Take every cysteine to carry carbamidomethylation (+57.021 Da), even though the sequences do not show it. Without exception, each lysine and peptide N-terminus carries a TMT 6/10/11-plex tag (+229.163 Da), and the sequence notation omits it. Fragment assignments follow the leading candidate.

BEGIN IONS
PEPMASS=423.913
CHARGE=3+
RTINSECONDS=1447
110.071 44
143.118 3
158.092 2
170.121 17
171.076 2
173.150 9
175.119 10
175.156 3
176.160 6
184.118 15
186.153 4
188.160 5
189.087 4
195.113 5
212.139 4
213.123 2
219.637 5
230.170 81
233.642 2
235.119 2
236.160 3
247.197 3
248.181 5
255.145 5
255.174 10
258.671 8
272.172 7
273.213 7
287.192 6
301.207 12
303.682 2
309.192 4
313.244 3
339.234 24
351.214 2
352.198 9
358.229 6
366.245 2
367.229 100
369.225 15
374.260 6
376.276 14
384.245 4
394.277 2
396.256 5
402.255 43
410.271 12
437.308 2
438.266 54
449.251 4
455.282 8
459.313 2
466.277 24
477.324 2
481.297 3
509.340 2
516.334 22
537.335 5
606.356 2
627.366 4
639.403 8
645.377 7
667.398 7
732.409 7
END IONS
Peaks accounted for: 175.119 -> y1 +R | 272.172 -> y2 +P | 369.225 -> y3 +P | 466.277 -> y4 +P | 233.642 -> y4^2+ | 301.207 -> b1 +A | 402.255 -> b2 +T | 667.398 -> b5 +PPA | 158.092 -> y1-NH3 | 255.145 -> y2-NH3 | 351.214 -> y3-H2O | 352.198 -> y3-NH3 | 449.251 -> y4-NH3 | 384.245 -> b2-H2O | 481.297 -> b3-H2O | 273.213 -> a1 | 374.260 -> a2 | 639.403 -> a5 | 110.071 -> imm(H) | 230.170 -> whole tag
Proposed sequence: ATPPAHPPPR, firm
Calculated mass: 1268.7192 Da | Share of listed intensity explained: 42% | Bonds covered: 7 of 9 | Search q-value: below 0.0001 | Protein match: Alpha-tubulin N-acetyltransferase 1 (Atat1, Q8K341) | Residues: 260-269 | Organism: Mus musculus

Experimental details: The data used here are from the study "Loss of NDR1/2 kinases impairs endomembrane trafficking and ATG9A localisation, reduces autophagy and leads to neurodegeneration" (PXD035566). Source species: Mus musculus. The proteins were cleaved with trypsin. The measurements used Orbitrap Eclipse as the mass spectrometer and HCD for fragmentation.